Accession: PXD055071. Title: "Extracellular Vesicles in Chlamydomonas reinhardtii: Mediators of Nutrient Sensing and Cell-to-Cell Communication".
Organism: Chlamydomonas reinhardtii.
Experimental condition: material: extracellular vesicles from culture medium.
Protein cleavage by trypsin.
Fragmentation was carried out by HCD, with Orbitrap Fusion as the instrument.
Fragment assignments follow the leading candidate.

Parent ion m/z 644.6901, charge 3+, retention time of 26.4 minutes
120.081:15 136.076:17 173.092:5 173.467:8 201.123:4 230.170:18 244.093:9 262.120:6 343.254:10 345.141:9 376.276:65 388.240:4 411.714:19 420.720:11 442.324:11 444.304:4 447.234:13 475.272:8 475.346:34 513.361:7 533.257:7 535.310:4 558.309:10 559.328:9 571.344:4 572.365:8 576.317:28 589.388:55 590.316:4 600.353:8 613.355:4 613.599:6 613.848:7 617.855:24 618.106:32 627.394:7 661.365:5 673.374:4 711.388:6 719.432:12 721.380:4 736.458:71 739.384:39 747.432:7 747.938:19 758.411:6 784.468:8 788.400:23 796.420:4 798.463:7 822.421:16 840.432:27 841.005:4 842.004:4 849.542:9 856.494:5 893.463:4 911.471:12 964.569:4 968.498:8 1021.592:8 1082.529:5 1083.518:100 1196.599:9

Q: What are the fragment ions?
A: 376.28 [y1 +K[+229.1629]] | 475.35 [y2 +V] | 589.39 [y3 +N] | 736.46 [y4 +F] | 849.54 [y5 +I] | 964.57 [y6 +D] | 1021.59 [y7 +G] | 388.24 [b2 +[+229.1629]-SA] | 475.27 [b3 +S] | 576.32 [b4 +T] | 739.38 [b5 +Y] | 840.43 [b6 +T] | 911.47 [b7 +A] | 968.50 [b8 +G] | 1083.52 [b9 +D] | 1196.60 [b10 +I] | 572.37 [y3-NH3] | 719.43 [y4-NH3] | 558.31 [b4-H2O] | 721.38 [b5-H2O] | 822.42 [b6-H2O] | 893.46 [b7-H2O] | 711.39 [a5] | 173.09 [internal TA] | 244.09 [internal AGD] | 262.12 [internal FN] | 345.14 [internal TAGD] | 120.08 [immonium F] | 136.08 [immonium Y] | 230.17 [tag ion]

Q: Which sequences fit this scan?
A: [+229.1629]-SASTYTAGDIFNVK[+229.1629] (confident)

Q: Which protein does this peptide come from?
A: Uncharacterized protein (CHLRE_09g392867v5, A0A2K3DCH9), residues 262 to 275; it is shared, with other genes numbering 1.

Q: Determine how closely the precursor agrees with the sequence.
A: Referenced to the computed m/z of 644.6875, the error is +4.1 ppm.

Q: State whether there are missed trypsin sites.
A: The peptide contains none.

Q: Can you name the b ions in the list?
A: b2, b3, b4, b5, b6, b7, b8, b9 and b10.